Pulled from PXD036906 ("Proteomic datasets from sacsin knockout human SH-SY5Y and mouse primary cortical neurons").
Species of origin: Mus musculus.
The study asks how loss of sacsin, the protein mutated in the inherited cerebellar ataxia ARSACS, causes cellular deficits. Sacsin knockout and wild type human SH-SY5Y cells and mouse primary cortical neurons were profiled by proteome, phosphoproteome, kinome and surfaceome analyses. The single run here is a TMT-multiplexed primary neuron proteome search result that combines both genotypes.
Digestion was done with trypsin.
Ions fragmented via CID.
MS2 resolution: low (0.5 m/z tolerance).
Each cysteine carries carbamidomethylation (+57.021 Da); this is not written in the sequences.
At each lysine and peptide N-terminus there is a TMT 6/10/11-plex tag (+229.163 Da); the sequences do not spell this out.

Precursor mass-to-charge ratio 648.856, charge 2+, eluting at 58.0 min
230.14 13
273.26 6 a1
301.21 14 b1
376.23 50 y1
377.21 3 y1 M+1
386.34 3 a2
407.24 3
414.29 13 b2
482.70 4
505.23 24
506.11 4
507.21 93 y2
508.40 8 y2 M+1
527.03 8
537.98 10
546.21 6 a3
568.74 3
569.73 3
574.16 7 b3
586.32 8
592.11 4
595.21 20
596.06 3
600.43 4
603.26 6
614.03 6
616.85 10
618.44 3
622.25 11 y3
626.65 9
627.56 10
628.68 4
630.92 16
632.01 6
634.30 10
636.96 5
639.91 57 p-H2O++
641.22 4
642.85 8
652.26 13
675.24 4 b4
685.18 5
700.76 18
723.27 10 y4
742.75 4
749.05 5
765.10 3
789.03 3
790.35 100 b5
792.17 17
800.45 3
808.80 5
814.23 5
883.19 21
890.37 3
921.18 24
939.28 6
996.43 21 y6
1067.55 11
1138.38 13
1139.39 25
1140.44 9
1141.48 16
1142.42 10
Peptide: ALCTDMK
Estimated confidence: almost certain
Modifications: only the fixed ones
Formula: C49[13C]8H99N11[15N]2O16S2
Explained intensity: 49%
Observed mass: 1295.697 Da
Residues whose order the peaks leave open: none